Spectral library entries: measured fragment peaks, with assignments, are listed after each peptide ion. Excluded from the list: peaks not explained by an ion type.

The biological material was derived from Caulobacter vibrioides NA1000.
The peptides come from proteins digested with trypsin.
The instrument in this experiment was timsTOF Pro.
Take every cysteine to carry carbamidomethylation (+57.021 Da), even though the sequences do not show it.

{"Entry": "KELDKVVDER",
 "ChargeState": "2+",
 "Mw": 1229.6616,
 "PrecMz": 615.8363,
 "x": [240.132, 286.155, 304.162, 468.254, 486.262, 518.263, 607.321, 745.413, 812.490, 860.455, 927.516, 973.537, 1102.581, 1230.670],
 "y": [5, 3, 17, 2, 3, 4, 2, 5, 2, 4, 12, 6, 9, 100],
 "assignment": ["b2-H2O", "y2-H2O", "y2", "b4-H2O", "b4", "y4", "p-NH3(2+)", "y6", "b7", "y7", "b8", "y8", "y9", "p"]}
Match confidence: 99%

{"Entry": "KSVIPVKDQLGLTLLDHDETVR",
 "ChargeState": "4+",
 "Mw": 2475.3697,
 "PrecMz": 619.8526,
 "x": [325.223, 400.289, 411.255, 428.281, 436.192, 440.251, 504.271, 525.339, 549.285, 681.389, 756.365, 853.382, 871.389, 984.470, 1198.606, 1481.798, 1724.896, 1852.961, 1853.971, 2476.369],
 "y": [24, 33, 19, 30, 31, 16, 24, 29, 24, 52, 100, 16, 53, 52, 17, 30, 73, 70, 93, 63],
 "assignment": ["internal PVK", "a4", "b4-NH3", "b4", "y7(2+)", "internal PVKD", "y4", "b5", "y9(2+)", "internal PVKDQL", "y6", "y7-H2O", "y7", "y8", "y10", "y13", "y15", "y16", "y16 13C", "p"]}
Match confidence: 99%